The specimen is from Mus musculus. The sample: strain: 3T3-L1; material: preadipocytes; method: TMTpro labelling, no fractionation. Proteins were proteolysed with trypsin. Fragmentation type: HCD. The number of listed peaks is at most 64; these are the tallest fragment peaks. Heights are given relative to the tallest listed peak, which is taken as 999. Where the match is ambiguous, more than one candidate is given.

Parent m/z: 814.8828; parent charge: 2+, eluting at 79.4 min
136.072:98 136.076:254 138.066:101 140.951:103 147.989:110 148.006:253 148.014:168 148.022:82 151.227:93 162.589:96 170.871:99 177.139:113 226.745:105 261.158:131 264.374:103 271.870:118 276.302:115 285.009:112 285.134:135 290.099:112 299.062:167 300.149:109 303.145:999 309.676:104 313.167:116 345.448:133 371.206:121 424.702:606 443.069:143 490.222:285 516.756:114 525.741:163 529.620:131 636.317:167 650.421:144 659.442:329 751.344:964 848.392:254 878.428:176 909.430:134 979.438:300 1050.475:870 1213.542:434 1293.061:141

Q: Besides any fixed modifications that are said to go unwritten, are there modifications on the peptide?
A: Yes, the peptide has a TMTpro tag on the N-terminus.

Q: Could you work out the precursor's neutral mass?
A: The m/z less the proton mass (1.00728), all multiplied by 2, is 1627.751 Da.

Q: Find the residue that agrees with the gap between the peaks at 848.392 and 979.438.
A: A difference of 131.046 is observed; it matches methionine (M), residue mass 131.040.

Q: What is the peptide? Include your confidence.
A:
- [TMTpro]-ESDDPMAYIHF (confident, 99%)

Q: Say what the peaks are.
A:
- 136.076: immonium Y
- 285.134: y2-H2O
- 303.145: y2
- 636.317: b3
- 751.344: b4
- 848.392: b5
- 878.428: y7
- 979.438: b6
- 1050.475: b7
- 1213.542: b8

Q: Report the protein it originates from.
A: Endoplasmin (Hsp90b1, P08113), residues 365 to 375.

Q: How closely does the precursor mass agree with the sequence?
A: Taking 814.8829 as the calculated m/z, the error equals -0.2 ppm.

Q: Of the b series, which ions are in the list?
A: b3, b4, b5, b6, b7 and b8.